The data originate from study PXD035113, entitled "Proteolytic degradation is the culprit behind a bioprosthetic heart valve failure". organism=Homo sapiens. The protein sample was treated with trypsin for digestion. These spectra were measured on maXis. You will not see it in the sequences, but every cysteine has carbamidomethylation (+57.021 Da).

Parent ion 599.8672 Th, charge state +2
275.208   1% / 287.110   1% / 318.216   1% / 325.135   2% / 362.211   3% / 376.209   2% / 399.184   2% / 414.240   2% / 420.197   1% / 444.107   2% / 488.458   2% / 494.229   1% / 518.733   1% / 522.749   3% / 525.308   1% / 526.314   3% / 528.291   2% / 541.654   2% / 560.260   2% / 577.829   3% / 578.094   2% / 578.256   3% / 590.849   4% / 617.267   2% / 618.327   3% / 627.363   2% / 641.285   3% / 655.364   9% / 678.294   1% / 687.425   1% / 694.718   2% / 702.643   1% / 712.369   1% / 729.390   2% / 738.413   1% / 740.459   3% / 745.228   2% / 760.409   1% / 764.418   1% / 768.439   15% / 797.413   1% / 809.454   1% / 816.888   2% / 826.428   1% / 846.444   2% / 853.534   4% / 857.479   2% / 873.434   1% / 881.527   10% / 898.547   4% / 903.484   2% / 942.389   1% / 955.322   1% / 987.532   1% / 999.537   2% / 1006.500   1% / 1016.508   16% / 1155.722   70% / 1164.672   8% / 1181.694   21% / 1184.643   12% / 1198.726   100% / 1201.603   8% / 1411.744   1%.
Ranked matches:
- RQGALELIKK[+43.0058] - 25%
- RQGALELIK[+43.0058]K - 10%
Labelled peaks under the best match:
mz,ion
318.22,y2
526.31,b5
768.44,b7
881.53,b8
376.21,b7-NH3++
853.53,a8